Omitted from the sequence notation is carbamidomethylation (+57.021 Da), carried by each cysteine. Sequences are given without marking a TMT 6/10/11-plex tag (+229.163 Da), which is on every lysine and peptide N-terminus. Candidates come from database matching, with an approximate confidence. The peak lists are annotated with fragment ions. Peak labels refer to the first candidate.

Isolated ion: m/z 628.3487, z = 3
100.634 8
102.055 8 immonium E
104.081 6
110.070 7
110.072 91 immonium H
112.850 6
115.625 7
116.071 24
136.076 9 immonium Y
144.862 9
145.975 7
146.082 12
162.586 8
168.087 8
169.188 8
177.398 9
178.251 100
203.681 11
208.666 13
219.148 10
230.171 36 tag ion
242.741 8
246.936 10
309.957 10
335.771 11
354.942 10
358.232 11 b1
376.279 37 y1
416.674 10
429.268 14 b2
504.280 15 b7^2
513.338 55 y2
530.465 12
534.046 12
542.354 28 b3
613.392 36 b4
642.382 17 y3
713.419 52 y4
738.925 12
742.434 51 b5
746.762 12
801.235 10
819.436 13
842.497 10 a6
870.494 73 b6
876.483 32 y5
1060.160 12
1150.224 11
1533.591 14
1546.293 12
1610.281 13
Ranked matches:
  QALAEQHYAEHK, probability 99%
Calculated monoisotopic mass: 1882.0103 Da | Mass error: +7.4 ppm | Bonds covered: 11 of 11 | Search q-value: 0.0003 | From protein: Nucleoside diphosphate kinase (ndk, B8FZD1) | Residues: 42-53 | Protein's organism: Desulfitobacterium hafniense | Order not shown by the fragments: none

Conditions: The sample material stems from Desulfitobacterium hafniense DCB-2. Sample conditions: strain: DCB-2; material: cells; extract: OFF-Gel peptide fraction; fraction: 08. Proteins were proteolysed with trypsin. The fragmentation method was HCD, and the measurements were made on Orbitrap Fusion Lumos.